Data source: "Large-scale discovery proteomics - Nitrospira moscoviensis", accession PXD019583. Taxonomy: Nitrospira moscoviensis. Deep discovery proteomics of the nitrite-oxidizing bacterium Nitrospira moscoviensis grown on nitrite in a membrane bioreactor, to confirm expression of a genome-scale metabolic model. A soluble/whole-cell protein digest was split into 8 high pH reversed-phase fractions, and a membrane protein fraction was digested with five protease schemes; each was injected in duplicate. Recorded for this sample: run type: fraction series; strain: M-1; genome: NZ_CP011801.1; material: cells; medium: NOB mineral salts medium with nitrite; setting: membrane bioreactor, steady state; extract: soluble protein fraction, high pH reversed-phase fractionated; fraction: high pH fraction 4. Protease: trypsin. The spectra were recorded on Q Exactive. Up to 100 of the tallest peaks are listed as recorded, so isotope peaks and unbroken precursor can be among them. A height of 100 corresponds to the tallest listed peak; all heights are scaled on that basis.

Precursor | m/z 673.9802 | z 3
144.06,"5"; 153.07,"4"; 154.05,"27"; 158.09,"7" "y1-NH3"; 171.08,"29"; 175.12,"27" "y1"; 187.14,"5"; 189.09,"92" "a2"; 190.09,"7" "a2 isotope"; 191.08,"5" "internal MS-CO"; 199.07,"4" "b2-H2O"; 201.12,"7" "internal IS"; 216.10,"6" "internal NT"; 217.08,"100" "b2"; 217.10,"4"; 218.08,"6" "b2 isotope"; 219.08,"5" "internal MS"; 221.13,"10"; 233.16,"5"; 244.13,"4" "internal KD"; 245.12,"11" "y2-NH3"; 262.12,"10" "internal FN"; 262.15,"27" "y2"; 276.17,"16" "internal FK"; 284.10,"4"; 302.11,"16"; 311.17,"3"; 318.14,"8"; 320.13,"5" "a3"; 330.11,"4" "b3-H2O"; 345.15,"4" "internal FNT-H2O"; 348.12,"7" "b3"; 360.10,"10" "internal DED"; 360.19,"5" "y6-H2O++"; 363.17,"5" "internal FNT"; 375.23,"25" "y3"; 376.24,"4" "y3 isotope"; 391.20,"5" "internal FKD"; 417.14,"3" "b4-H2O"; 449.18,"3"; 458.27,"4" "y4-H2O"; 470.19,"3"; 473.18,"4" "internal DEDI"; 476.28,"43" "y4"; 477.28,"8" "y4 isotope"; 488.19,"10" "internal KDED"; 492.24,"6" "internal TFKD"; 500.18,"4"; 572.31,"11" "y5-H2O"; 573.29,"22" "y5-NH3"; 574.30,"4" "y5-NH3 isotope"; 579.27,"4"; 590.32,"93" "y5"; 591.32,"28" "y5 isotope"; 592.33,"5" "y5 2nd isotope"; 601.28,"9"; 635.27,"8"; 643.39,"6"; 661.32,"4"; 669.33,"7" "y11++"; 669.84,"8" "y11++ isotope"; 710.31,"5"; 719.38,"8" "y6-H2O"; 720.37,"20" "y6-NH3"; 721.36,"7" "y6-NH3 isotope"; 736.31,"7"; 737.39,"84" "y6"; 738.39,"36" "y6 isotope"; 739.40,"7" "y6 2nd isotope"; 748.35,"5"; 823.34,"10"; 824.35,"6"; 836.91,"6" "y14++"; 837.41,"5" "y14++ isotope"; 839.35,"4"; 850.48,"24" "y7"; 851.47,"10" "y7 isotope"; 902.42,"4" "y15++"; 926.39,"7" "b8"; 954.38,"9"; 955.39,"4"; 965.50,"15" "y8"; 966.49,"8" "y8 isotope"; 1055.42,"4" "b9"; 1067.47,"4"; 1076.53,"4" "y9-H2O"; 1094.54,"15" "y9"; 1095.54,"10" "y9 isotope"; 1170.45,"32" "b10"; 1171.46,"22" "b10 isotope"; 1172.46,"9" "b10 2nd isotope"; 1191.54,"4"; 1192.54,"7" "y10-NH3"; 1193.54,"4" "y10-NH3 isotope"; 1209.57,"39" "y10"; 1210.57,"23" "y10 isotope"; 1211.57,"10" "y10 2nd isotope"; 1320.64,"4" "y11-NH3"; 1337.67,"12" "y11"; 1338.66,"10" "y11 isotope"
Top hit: SEMSTFKDEDIFNTISR
Assignment confidence: 99%
Competing matches: nothing close
Modified residues: none | Molecular formula: C86H134N22O32S | Monoisotopic mass: 2018.9255 Da | Precursor mass error: -3.3 ppm | Bonds covered: 13 of 16 | Source protein: Putative dihem cytochrome c (NITMOv2_0741, A0A0K2G990) | Protein positions: 73-89 | Precursor neutral mass: 2018.919 Da